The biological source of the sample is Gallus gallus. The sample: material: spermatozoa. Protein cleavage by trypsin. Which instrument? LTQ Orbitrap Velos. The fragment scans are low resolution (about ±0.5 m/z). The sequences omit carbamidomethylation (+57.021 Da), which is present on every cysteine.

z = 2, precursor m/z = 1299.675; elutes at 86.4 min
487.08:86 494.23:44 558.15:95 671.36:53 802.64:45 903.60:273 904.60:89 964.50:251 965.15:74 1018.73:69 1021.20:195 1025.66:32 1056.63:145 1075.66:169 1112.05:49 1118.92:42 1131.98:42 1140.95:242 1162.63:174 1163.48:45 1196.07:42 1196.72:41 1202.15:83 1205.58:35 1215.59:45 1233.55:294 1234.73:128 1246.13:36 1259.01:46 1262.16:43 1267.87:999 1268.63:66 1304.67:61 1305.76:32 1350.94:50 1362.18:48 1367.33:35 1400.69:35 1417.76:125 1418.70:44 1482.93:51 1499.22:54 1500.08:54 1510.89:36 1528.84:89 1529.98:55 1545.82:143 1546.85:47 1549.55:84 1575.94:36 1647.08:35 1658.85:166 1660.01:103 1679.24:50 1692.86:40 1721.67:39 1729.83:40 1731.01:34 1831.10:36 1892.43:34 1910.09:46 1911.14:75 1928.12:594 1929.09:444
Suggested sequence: [+42.0106]-M[+15.9949]EPAALPTALQLAASGDTGLSLEKR [99%]
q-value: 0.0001
Species: Gallus gallus
Observed mass: 2597.335 Da
Peak labels: b4 (487.08), b5 (558.15), b6 (671.36), y7 (802.64), y8 (903.60), y8 isotope (904.60), y19++ (964.50), y9 (1018.73), y20++ (1021.20), a10 (1025.66), y21++ (1056.63), y10 (1075.66), y23++ (1140.95), y11 (1162.63), y12-H2O (1215.59), y12 (1233.55), y12 isotope (1234.73), y13 (1304.67), y13 isotope (1305.76), y14-NH3 (1400.69), y14 (1417.76), y15-NH3 (1528.84), y15-NH3 isotope (1529.98), y15 (1545.82), y15 isotope (1546.85), y16 (1658.85), y16 isotope (1660.01), y17 (1729.83), y17 isotope (1731.01), y18 (1831.10), y19-H2O (1910.09), y19-NH3 (1911.14), y19 (1928.12), y19 isotope (1929.09)